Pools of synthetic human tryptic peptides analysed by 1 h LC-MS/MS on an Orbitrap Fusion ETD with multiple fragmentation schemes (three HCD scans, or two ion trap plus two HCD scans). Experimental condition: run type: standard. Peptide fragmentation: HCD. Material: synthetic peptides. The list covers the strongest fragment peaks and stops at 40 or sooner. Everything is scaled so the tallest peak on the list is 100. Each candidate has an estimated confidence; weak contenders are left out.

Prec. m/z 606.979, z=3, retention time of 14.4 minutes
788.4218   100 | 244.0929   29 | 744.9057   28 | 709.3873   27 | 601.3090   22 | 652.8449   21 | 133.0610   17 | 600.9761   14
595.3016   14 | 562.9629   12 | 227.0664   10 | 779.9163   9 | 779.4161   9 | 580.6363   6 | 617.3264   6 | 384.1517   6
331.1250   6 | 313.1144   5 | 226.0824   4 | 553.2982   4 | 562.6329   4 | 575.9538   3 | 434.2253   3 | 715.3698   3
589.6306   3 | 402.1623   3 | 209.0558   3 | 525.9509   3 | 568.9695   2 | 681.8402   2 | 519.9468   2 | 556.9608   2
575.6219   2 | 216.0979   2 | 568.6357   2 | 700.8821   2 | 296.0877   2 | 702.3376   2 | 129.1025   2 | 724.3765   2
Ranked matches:
- DQSALAQHQRIHTGEK: 90%
Modifications: none
Chemical formula: C75H123N27O26
Theoretical neutral mass: 1817.9133 Da
Explained intensity: 80%
Observed mass: 1817.915 Da
Residues the ladder does not order: H8-H12, T13-K16
Fragment ions:
- y4, 434.2253
- y9(2+), 553.2982
- y10(2+), 617.3264
- y11(2+), 652.8449
- y12(2+), 709.3873
- y13(2+), 744.9057
- y14(2+), 788.4218
- y14(3+), 525.9509
- y15(3+), 568.6357
- b2, 244.0929
- b3, 331.1250
- b4, 402.1623
- y1-18, 129.1025
- y14-18(2+), 779.4161
- b2-18, 226.0824
- b2-17, 227.0664
- b3-18, 313.1144
- b4-18, 384.1517
- a2, 216.0979
- precursor-18(3+), 600.9761
- precursor-17(3+), 601.3090
- y15(3+) M+1, 568.9695
- y14-18(2+) M+1, 779.9163